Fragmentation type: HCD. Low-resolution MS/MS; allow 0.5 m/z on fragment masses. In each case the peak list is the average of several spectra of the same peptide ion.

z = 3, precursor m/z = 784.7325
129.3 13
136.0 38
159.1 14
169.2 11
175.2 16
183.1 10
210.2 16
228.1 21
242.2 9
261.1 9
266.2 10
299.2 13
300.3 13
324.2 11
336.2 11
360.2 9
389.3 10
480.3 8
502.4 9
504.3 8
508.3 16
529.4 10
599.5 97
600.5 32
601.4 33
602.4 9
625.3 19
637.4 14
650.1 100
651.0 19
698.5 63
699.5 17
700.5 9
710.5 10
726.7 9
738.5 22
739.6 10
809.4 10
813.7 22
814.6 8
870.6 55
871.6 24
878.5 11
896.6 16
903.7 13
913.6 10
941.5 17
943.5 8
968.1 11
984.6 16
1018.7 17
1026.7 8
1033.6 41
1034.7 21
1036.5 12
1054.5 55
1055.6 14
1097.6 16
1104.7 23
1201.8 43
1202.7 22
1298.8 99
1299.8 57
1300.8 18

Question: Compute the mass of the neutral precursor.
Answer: 2351.176 Da, which is the difference m/z − 1.00728 multiplied by 3.

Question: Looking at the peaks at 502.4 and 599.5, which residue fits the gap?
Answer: The difference is 97.1, which corresponds to proline (P), residue mass 97.1.

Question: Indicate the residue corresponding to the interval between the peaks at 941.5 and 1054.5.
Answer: With a residue mass of 113.1, leucine or isoleucine (L/I) matches the gap of 113.0.

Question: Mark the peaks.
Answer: 136.0: Y immonium, 159.1: b2, 175.2: y1, 299.2: b4-H2O, 389.3: y3, 502.4: y4, 529.4: b6-H2O, 599.5: y5, 600.5: y5 isotope, 601.4: y11 2+, 650.1: y12 2+, 698.5: y6, 699.5: y6 isotope, 813.7: y7, 814.6: y7 isotope, 870.6: y8, 871.6: y8 isotope, 903.7: y17 2+, 941.5: b10, 968.1: y18 2+, 1018.7: y19 2+, 1033.6: y9, 1034.7: y9 isotope, 1036.5: b11-H2O, 1054.5: b11, 1055.6: b11 isotope, 1097.6: y21 2+, 1104.7: y10, 1201.8: y11, 1202.7: y11 isotope, 1298.8: y12, 1299.8: y12 isotope

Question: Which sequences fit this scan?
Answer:
1) ASSATEAADHLPPAYGDVPLLTR, probability 99%